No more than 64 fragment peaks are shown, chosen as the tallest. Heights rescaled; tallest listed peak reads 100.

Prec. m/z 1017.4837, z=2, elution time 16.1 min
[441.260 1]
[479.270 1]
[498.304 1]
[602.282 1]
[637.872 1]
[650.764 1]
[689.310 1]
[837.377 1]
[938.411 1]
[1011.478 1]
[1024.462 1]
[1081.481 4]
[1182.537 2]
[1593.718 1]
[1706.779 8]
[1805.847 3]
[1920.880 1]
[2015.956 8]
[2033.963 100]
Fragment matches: 602.282: y4, 689.310: y5 +S, 1024.462: y8 +STF, 1081.481: y9 +G, 1182.537: y10 +T, 1593.718: y14, 1706.779: y15 +L, 1805.847: y16 +V, 1920.880: y17 +D, 2033.963: prec
Match: IDVLNN(-nh3)SLTGSTFSYEYK
Estimated confidence: 0.35
Also possible: IDVLN(-nh3)NSLTGSTFSYEYK 0.35
These differ only in where the modification sits.
Observed mass: 2032.953 Da

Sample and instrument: Digestion of the proteins employed trypsin. Note that the data were acquired on timsTOF Pro with CID fragmentation.